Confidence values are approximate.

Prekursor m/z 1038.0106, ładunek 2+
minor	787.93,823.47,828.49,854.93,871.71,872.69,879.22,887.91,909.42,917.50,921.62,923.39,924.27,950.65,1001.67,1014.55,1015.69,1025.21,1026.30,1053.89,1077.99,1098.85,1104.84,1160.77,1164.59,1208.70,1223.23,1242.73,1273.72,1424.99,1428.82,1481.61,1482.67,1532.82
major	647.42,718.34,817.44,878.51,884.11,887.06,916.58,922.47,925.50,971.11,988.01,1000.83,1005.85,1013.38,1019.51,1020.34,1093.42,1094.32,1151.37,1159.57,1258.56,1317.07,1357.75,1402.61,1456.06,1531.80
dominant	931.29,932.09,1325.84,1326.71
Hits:
1) VGSSNVEEEVEVVASAVDQK - secure, 99%
Chemical formula: C86H143N23O36; Share of listed intensity explained: 26%; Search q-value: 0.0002; Observed mass: 2074.007 Da; Order not shown by the fragments: V1-V6, V10-E11, S15-K20
Ions assigned: 647.42: y6, 718.34: y7, 817.44: y8, 916.58: y9, 1273.72: y12, 1402.61: y13, 1531.80: y14, 931.29: b9, 1159.57: b11, 1258.56: b12, 1357.75: b13, 1428.82: b14, 917.50: y9+i, 1160.77: b11+i, 1532.82: y14+i

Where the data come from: Taxon: Ceratopteris richardii. Proteolytic enzyme: trypsin. The mass spectrometer was Orbitrap Fusion. Fragments were measured at unit resolution, so match them within 0.5 m/z.